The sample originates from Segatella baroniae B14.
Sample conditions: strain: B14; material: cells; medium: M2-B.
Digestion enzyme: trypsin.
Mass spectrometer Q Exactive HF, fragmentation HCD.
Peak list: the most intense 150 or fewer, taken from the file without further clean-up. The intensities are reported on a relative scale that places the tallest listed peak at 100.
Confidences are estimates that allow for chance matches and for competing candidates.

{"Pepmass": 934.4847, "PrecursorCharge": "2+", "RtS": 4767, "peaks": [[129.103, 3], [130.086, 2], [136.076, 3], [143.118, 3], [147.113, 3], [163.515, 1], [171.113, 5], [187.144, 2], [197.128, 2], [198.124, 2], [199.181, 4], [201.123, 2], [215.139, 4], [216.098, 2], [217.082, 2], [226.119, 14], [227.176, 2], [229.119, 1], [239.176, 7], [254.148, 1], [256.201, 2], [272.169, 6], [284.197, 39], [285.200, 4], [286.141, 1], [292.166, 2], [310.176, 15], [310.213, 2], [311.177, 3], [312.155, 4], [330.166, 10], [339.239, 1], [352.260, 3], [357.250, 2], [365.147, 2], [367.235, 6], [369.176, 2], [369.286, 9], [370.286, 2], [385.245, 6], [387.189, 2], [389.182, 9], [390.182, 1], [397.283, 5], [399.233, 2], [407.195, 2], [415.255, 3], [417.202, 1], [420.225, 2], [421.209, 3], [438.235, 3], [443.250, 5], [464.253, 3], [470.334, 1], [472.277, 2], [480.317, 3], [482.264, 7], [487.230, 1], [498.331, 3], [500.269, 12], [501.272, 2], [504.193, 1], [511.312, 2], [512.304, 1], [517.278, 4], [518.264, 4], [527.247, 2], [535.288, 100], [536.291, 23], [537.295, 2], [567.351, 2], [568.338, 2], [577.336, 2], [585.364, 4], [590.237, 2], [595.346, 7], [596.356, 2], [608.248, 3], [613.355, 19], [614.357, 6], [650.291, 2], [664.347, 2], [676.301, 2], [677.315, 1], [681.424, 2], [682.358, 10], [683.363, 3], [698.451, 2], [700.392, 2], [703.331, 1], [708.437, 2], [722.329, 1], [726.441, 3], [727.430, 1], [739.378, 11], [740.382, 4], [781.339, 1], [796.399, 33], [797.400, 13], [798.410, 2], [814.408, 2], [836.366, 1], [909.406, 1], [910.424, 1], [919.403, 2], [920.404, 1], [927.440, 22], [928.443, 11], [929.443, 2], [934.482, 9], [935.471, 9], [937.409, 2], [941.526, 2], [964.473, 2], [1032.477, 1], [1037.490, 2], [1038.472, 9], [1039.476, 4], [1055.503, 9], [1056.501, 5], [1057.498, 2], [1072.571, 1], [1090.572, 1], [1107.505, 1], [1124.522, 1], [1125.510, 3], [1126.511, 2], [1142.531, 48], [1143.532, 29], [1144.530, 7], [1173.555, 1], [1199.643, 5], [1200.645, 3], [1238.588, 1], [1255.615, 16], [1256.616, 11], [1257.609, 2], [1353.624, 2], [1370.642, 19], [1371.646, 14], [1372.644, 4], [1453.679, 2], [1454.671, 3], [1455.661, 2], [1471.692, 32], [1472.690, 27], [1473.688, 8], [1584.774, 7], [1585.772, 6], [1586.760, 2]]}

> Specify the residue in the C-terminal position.
That is lysine (K).

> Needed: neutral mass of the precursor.
From (m/z − 1.00728) × 2 we get 1866.955 Da.

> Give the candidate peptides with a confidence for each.
LGIITDISQMGGFPQYK (prob. 0.99)

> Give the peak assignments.
129.103 -> y_1-H2O, 130.086 -> y_1-NH3, 136.076 -> immonium Y, 143.118 -> a_2, 147.113 -> y_1, 171.113 -> b_2, 187.144 -> int IT-CO, 197.128 -> int IT-H2O, 198.124 -> int PQ-CO, 199.181 -> int II-CO, 201.123 -> int IS, 215.139 -> int IT, 216.098 -> int SQ, 217.082 -> int TD, 226.119 -> int PQ, 227.176 -> int II, 229.119 -> int DI, 256.201 -> a_3, 284.197 -> b_3, 285.200 -> b_3 isotope, 292.166 -> y_2-H2O, 310.176 -> y_2, 311.177 -> y_2 isotope, 312.155 -> int ITD-H2O, 330.166 -> int ITD, 369.286 -> a_4, 370.286 -> a_4 isotope, 385.245 -> int GIIT, 389.182 -> int PQY, 390.182 -> int PQY isotope, 397.283 -> b_4, 420.225 -> y_3-H2O, 421.209 -> y_3-NH3, 438.235 -> y_3, 443.250 -> int IITD, 470.334 -> a_5, 480.317 -> b_5-H2O, 498.331 -> b_5, 517.278 -> y_4-H2O, 518.264 -> y_4-NH3, 535.288 -> y_4, 536.291 -> y_4 isotope, 537.295 -> y_4 2nd isotope, 585.364 -> a_6, 595.346 -> b_6-H2O, 613.355 -> b_6, 614.357 -> b_6 isotope, 677.315 -> y_12-NH3^2, 682.358 -> y_5, 683.363 -> y_5 isotope, 726.441 -> b_7, 739.378 -> y_6, 740.382 -> y_6 isotope, 796.399 -> y_7, 797.400 -> y_7 isotope, 798.410 -> y_7 2nd isotope, 927.440 -> y_8, 928.443 -> y_8 isotope, 929.443 -> y_8 2nd isotope, 934.482 -> p^2, 941.526 -> b_9, 1038.472 -> y_9-NH3, 1039.476 -> y_9-NH3 isotope, 1055.503 -> y_9, 1056.501 -> y_9 isotope, 1057.498 -> y_9 2nd isotope, 1072.571 -> b_10, 1124.522 -> y_10-H2O, 1125.510 -> y_10-NH3, 1126.511 -> y_10-NH3 isotope, 1142.531 -> y_10, 1143.532 -> y_10 isotope, 1144.530 -> y_10 2nd isotope, 1238.588 -> y_11-NH3, 1255.615 -> y_11, 1256.616 -> y_11 isotope, 1257.609 -> y_11 2nd isotope, 1353.624 -> y_12-NH3, 1370.642 -> y_12, 1371.646 -> y_12 isotope, 1372.644 -> y_12 2nd isotope, 1453.679 -> y_13-H2O, 1454.671 -> y_13-NH3, 1471.692 -> y_13, 1472.690 -> y_13 isotope, 1473.688 -> y_13 2nd isotope, 1584.774 -> y_14, 1585.772 -> y_14 isotope

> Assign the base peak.
The peak at m/z 535.288 comes from y_4, that is, the last 4 residues (PQYK), charge 1+.